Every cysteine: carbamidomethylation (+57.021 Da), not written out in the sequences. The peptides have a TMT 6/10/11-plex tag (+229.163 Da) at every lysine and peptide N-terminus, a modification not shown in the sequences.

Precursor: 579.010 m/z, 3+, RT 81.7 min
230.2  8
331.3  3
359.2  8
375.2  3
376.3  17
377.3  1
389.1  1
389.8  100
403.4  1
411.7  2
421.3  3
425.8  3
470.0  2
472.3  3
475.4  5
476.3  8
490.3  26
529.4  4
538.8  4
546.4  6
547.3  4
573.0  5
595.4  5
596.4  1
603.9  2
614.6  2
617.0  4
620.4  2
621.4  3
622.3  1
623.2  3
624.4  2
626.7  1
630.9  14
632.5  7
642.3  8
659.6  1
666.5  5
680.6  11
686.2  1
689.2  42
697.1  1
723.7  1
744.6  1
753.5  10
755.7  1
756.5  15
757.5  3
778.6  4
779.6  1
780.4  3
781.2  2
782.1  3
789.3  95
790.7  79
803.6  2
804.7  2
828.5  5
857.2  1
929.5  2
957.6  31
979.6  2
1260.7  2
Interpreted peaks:
- y10++, 689.2
- b6++, 490.3
- y1+, 376.3
- y5+, 756.5
- b9++, 630.9
- b10++, 680.6
- b4+, 642.3
- y9++, 632.5
- y3+, 546.4
- b5+, 828.5
- y2+, 475.4
- b2+, 472.3
- a1+, 331.3
- y5+ isotope, 757.5
- y8++, 603.9
- b9+, 1260.7
- y1+ isotope, 377.3
Peptide: ELGIWEPLAVK plus a sodium ion in place of a proton (+21.982 Da), site not determined
Estimated probability: 0.90
Measured neutral mass: 1734.008 Da

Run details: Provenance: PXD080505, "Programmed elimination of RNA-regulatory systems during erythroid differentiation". The study covers Homo sapiens and Mus musculus. Sample conditions: material: sorted blood reticulocytes; method: TMT multiplexed, SPS-MS3 with FAIMS; fraction: BPRP fraction 11. Digest: trypsin. Fragmented using CID. Fragment tolerance: 0.5 m/z.